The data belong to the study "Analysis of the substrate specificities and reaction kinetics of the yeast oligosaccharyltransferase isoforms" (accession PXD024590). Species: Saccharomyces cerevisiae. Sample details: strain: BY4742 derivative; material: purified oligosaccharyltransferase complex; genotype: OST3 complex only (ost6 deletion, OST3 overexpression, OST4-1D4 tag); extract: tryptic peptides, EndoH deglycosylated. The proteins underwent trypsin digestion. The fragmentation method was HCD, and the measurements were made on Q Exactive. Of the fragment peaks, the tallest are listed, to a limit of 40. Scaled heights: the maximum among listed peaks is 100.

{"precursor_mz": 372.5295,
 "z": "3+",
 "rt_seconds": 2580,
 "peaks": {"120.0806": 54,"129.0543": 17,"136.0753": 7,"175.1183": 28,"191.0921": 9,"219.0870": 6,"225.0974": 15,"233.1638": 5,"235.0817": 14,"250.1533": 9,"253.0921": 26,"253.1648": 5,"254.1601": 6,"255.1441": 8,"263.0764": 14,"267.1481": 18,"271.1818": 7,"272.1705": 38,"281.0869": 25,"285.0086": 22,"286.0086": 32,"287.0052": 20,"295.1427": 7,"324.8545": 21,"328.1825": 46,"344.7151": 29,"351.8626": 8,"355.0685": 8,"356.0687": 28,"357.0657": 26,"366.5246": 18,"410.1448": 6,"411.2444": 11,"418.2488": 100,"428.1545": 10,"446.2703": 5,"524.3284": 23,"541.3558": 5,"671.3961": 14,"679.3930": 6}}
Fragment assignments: 120.0806 (Imm-F) | 175.1183 (y1) | 253.0921 (a2) | 254.1601 (y2-H2O) | 255.1441 (y2-NH3) | 263.0764 (b2-H2O) | 267.1481 (FF-CO internal) | 271.1818 (y4++) | 272.1705 (y2) | 281.0869 (b2) | 295.1427 (FF internal) | 324.8545 (y7+++) | 344.7151 (y5++) | 366.5246 (precursor-H2O+++) | 410.1448 (b3-H2O) | 411.2444 (y3-NH3) | 418.2488 (y6++) | 428.1545 (b3) | 524.3284 (y4-NH3) | 541.3558 (y4) | 671.3961 (y5-NH3)
Match: [+27.9949]-DHFFIRPR
Probability correct: 0.90
Modified residues: formylation on the N-terminus
Chemical formula: C52H74N16O12
Explained intensity: 62%
Taxon: Saccharomyces cerevisiae
Neutral mass: 1114.567 Da